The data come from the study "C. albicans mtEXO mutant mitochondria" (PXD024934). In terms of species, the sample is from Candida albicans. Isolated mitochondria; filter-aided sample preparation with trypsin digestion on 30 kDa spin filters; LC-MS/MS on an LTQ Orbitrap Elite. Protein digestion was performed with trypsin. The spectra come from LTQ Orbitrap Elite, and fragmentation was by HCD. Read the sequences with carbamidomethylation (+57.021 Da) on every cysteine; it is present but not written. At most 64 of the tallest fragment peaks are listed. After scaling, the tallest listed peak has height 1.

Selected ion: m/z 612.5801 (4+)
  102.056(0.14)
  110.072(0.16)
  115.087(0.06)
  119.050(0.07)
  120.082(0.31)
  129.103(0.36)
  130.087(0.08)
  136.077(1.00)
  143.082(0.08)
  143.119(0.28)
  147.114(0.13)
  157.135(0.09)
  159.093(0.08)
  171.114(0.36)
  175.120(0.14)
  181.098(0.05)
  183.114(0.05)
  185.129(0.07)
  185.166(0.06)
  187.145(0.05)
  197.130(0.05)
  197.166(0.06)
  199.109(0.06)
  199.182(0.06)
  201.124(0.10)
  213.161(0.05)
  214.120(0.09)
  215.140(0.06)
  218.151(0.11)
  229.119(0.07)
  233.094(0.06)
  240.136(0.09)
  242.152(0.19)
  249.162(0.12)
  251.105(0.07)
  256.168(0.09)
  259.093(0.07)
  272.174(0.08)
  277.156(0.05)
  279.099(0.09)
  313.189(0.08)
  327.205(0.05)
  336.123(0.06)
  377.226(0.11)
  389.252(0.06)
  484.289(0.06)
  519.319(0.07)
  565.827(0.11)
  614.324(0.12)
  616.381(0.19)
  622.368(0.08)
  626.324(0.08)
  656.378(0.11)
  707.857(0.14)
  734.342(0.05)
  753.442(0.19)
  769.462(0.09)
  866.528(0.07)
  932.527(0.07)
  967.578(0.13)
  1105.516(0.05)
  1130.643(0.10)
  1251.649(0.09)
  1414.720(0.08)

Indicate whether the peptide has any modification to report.
No, there is none to report.

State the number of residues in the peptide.
It has 20 residues.

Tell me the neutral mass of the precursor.
In daltons, 2446.291, from (m/z − 1.00728) × 4.

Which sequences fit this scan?
YDEKPTIEEVLYTLHNITIR
Confidence in the match: confident, 99%

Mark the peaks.
175.120 is y1; 389.252 is y3; 616.381 is y5; 753.442 is y6; 377.226 is y6 2+; 866.528 is y7; 967.578 is y8; 484.289 is y8 2+; 1130.643 is y9; 565.827 is y9 2+; 622.368 is y10 2+; 279.099 is b2; 734.342 is b6; 1105.516 is b9; 251.105 is a2; 327.205 is KPT internal; 102.056 is imm(E); 110.072 is imm(H); 136.077 is imm(Y)

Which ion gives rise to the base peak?
What appears at m/z 136.077 is imm(Y), namely the immonium ion of tyrosine.

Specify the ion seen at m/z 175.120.
Ion: y1. m/z: 175.120. Corresponds to the last residue (R), charge 1+.

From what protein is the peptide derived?
Peroxin/Ferlin domain-containing protein (CAALFM_C111010CA, A0A1D8PF18), residues 112 to 131.

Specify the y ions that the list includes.
y1, y3, y5, y6, y7, y8, y9 and y10.